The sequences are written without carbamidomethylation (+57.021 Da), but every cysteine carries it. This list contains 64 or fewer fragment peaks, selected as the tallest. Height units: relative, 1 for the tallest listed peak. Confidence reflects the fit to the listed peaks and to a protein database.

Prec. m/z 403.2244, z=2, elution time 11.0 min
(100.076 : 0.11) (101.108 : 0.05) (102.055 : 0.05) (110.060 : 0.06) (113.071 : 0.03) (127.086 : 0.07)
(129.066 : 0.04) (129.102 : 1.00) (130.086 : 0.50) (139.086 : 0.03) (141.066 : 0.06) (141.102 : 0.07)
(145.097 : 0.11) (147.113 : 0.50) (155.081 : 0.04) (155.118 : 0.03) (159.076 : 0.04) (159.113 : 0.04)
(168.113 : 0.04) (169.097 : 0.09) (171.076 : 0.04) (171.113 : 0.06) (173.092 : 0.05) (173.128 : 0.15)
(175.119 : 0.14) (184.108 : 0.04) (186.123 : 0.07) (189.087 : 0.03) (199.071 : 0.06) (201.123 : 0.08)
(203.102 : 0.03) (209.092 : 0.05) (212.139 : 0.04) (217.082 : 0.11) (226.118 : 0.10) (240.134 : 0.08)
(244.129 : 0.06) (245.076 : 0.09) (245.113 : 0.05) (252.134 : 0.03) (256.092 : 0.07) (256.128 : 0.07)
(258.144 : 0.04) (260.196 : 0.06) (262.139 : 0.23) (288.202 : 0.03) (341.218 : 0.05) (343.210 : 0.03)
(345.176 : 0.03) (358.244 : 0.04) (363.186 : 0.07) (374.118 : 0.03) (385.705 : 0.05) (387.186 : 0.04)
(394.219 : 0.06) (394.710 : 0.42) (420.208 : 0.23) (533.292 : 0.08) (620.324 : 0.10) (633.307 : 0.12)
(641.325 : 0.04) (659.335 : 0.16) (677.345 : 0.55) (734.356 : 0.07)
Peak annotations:
mz,ion
147.113,y1+
262.139,y2+
363.186,y3+
420.208,y4+
533.292,y5+
620.324,y6+
677.345,y7+
186.123,b2+
659.335,b7+
129.102,y1-H2O+
130.086,y1-NH3+
244.129,y2-H2O+
245.113,y2-NH3+
345.176,y3-H2O+
258.144,y5-H2O++
168.113,b2-H2O+
169.097,b2-NH3+
256.128,b3-NH3+
641.325,b7-H2O+
101.108,a1+
394.219,prec-H2O++
394.710,prec-NH3++
141.066,GT-H2O internal
159.076,GT internal
171.113,IG internal
173.128,SI-CO internal
189.087,TD-CO internal
199.071,TD-H2O internal
201.123,SI internal
217.082,TD internal
387.186,IGTD internal
Assignment: KGSIGTDK
Assignment confidence: secure, 99%
Monoisotopic mass: 804.4341 Da | Mass error: +0.1 ppm | Matched intensity: 72% | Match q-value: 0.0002 | Protein match: 60S ribosomal protein L23a, putative (Bm4425, A0A0J9XPG8) | Species: Brugia malayi | Residues the ladder does not order: none

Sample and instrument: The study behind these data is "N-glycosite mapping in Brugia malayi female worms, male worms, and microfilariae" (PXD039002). Species: Brugia malayi. Conditions of this sample: material: microfilariae; time: microfilariae; treatment: PNGase F deglycosylation in 18O water; extract: total tryptic peptides (no enrichment). Digestion: trypsin. Fragment spectra were generated by HCD and measured on Q Exactive.